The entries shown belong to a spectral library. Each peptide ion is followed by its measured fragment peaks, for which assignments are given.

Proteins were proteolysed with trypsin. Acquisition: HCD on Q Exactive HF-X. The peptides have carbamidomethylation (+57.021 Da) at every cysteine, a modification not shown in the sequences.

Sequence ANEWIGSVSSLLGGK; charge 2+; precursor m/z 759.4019
110.071 | 20
120.081 | 59
129.102 | 35 <y(1)-H2O>
130.065 | 14
130.086 | 16 <y(1)-NH3>
133.043 | 10
136.076 | 57
147.113 | 26 <y(1)>
159.091 | 38 <imm. W>
175.119 | 25
186.087 | 44 <b(2)>
187.144 | 11
199.180 | 38 <LL-CO internal>
201.123 | 11 <SL internal>
217.133 | 15
227.174 | 24 <LL internal>
243.133 | 10
244.092 | 11 <NE internal>
245.129 | 12
261.156 | 25 <y(3)>
272.173 | 10
298.105 | 14 <b(3)-NH3>
304.982 | 13
315.129 | 65 <b(3)>
374.238 | 16 <y(4)>
456.187 | 18
473.213 | 12 <a(4)>
501.208 | 25 <b(4)>
537.299 | 12
574.352 | 9 <y(6)>
606.272 | 13
661.385 | 26 <y(7)>
693.302 | 13
847.483 | 15 <y(9)>
904.509 | 100 <y(10)>
936.392 | 14
937.398 | 24
1017.597 | 47 <y(11)>
1060.525 | 14
1203.680 | 15 <y(12)>
Match confidence: 99%